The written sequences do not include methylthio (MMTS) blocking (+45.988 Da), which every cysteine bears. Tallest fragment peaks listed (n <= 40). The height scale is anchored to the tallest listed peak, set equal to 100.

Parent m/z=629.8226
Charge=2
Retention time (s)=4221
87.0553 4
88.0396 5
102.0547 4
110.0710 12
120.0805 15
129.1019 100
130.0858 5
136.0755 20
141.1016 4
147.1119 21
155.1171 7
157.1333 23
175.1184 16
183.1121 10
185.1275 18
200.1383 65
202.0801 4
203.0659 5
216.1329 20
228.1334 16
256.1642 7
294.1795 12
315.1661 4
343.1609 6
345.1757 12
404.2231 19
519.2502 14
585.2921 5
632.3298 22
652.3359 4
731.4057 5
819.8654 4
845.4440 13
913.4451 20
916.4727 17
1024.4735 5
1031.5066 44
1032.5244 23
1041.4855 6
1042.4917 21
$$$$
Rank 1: NIDANVIDTQR
P(correct): 99%
Modified residues: none | Molecular formula: C51H87N17O20 | Error: -0.5 ppm | Backbone bonds with an ion: 8 of 10 | Source protein: Proteasome component ECM29 (ECM29, P38737) | Taxon: Saccharomyces cerevisiae | Observed mass: 1257.631 Da | Peptide ends: one end was not made by the enzyme
Interpreted peaks: 87.0553 is a1 | 88.0396 is imm(D) | 175.1184 is y1 | 200.1383 is a2 | 228.1334 is b2 | 315.1661 is a3 | 343.1609 is b3 | 404.2231 is y3 | 519.2502 is y4 | 632.3298 is y5 | 731.4057 is y6 | 845.4440 is y7 | 916.4727 is y8 | 1031.5066 is y9

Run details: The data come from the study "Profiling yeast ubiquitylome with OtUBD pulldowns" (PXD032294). The sample comes from Saccharomyces cerevisiae. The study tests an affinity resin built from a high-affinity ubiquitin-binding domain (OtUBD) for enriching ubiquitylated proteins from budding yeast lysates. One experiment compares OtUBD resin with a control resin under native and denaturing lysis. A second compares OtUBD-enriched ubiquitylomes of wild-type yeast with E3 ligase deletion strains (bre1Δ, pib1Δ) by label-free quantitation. Protein digestion was performed with trypsin. Mass spectrometer: Q Exactive.